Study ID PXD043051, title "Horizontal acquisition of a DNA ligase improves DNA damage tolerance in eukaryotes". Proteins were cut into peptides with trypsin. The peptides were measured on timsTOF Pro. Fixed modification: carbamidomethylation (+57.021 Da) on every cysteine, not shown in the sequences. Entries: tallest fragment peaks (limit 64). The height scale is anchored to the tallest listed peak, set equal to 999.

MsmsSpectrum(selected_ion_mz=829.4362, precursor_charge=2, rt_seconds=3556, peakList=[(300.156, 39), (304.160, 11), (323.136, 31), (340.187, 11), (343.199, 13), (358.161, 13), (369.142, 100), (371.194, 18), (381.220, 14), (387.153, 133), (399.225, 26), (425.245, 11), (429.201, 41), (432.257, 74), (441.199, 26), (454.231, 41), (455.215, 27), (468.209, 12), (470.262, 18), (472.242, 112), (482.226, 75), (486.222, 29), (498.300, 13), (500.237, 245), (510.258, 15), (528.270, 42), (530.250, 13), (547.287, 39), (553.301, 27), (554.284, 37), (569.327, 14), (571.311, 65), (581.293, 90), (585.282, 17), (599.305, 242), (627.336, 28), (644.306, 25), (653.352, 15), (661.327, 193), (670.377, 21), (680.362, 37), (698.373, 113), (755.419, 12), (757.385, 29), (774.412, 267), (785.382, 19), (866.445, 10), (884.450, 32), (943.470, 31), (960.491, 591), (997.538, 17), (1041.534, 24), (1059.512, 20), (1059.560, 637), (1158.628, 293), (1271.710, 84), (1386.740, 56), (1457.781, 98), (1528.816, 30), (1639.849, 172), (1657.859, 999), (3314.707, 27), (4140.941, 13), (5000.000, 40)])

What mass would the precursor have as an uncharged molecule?
The m/z less the proton mass (1.00728), all multiplied by 2, is 1656.858 Da.

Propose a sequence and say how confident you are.
EAADLVVWINDKER
How sure: 99%

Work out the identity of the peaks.
300.156 [internal ADL], 304.160 [y2], 369.142 [b4-H2O], 371.194 [internal AADL], 387.153 [b4], 399.225 [internal ADLV], 432.257 [y3], 472.242 [a5], 482.226 [b5-H2O], 500.237 [b5], 547.287 [y4], 571.311 [a6], 581.293 [b6-H2O], 599.305 [b6], 644.306 [y5-NH3], 661.327 [y5], 670.377 [a7], 680.362 [b7-H2O], 698.373 [b7], 757.385 [y6-NH3], 774.412 [y6], 866.445 [b8-H2O], 884.450 [b8], 943.470 [y7-NH3], 960.491 [y7], 997.538 [b9], 1059.560 [y8], 1158.628 [y9], 1271.710 [y10], 1386.740 [y11], 1457.781 [y12], 1528.816 [y13], 1657.859 [p]